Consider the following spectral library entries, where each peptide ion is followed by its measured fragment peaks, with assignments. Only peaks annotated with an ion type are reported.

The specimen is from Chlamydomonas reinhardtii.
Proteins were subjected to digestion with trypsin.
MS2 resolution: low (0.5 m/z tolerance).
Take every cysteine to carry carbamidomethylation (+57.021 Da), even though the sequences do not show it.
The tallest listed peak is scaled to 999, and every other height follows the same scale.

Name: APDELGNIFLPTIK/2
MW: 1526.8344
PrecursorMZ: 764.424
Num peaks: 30
413.2 105 b_4
458.3 999 y_4
459.2 277 y_4 iso1
498.3 135 a_5
526.2 180 b_5
571.5 362 y_5
572.4 104 y_5 iso1
680.3 154 b_7-NH3
697.3 121 b_7
718.5 717 y_6
719.6 308 y_6 iso1
729.1 320 y_13 2+
755.4 252 precursor-H2O 2+
793.4 233 b_8-NH3
794.3 89 b_8-NH3 iso1
810.4 230 b_8
831.6 247 y_7
940.5 119 b_9-NH3
945.7 151 y_8
946.7 88 y_8 iso1
957.6 134 b_9
1002.7 978 y_9
1003.7 356 y_9 iso1
1052.7 104 b_10-H2O
1053.7 230 b_10-NH3
1054.6 148 b_10-NH3 iso1
1070.6 648 b_10
1071.7 188 b_10 iso1
1115.8 249 y_10
1359.9 103 y_12
Certainty: high

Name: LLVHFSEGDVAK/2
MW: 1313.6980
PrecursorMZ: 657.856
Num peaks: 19
227.1 70 b_2
317.2 128 y_3
463.3 173 b_4
489.3 93 y_5
495.4 999 y_9 2+
544.9 808 y_10 2+
610.3 200 b_5
611.3 74 b_5 iso1
705.3 380 y_7
706.4 95 y_7 iso1
852.4 683 y_8
853.4 215 y_8 iso1
989.5 377 y_9
990.5 182 y_9 iso1
998.5 140 b_9
999.5 98 b_9 iso1
1088.5 135 y_10
1097.5 92 b_10
1168.6 96 b_11
Certainty: high

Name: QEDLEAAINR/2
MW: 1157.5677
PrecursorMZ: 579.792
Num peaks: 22
289.2 65 y_2
402.2 80 y_3
403.2 26 y_3 iso1
469.1 51 b_4-NH3
473.2 81 y_4
474.2 33 y_4 iso1
544.3 139 y_5
545.2 54 y_5 iso1
571.0 999 precursor-H2O 2+
598.2 43 b_5-NH3
615.2 14 b_5
669.2 54 b_6-NH3
670.2 17 b_6-NH3 iso1
673.3 95 y_6
674.3 42 y_6 iso1
740.2 82 b_7-NH3
741.3 29 b_7-NH3 iso1
757.3 14 b_7
853.4 24 b_8-NH3
854.4 14 b_8-NH3 iso1
901.4 34 y_8
902.4 21 y_8 iso1
Certainty: high

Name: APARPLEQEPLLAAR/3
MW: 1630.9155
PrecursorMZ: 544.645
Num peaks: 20
228.2 141 y_2-H2O
317.3 102 y_3
320.8 500 y_6 2+
396.4 66 b_4
430.3 167 y_4
432.3 220 b_8 2+
449.4 52 y_8 2+
496.8 999 b_9 2+
521.2 327 y_14 3+
526.4 317 y_5-NH3
640.4 724 y_6
641.4 223 y_6 iso1
658.6 97 b_12 2+
694.1 231 b_13 2+
732.6 206 y_13 2+
735.4 90 b_7
769.5 75 y_7
863.5 54 b_8
992.6 188 b_9
993.6 78 b_9 iso1
Certainty: high